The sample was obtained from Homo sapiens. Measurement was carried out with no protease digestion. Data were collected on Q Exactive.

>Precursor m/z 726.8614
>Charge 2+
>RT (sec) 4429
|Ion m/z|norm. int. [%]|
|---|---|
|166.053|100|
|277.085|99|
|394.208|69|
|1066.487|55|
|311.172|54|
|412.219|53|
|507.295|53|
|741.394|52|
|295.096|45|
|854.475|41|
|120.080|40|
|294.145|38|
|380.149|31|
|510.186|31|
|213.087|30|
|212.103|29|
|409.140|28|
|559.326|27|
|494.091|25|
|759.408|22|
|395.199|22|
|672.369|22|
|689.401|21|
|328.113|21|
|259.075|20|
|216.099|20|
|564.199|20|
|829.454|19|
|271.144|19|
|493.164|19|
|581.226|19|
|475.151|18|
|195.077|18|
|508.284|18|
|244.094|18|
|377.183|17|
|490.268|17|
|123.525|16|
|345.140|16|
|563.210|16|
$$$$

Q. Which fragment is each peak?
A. [(166.053, "y1"), (295.096, "y2"), (409.140, "y3"), (510.186, "y4"), (581.226, "y5"), (212.103, "b2"), (311.172, "b3"), (412.219, "b4"), (672.369, "b6"), (759.408, "b7"), (277.085, "y2-H2O"), (345.140, "y3-CH4SO"), (493.164, "y4-NH3"), (563.210, "y5-H2O"), (564.199, "y5-NH3"), (195.077, "b2-NH3"), (294.145, "b3-NH3"), (394.208, "b4-H2O"), (507.295, "b5-H2O"), (741.394, "b7-H2O"), (854.475, "b8-H2O"), (216.099, "TN internal"), (244.094, "NE internal"), (120.080, "imm(F)")]

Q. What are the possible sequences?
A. NPVTIFSLATNEM[Oxidation]
How sure: near certain

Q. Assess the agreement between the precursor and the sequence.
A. The theoretical m/z is 726.8556, which gives an error of +8.0 ppm.

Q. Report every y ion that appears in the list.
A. y1, y2, y3, y4 and y5.

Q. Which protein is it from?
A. Single-stranded DNA-binding protein, mitochondrial (SSBP1, Q04837), residues 52 to 64.

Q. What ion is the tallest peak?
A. m/z 166.053 is y1: the last residue (M), charge 1+.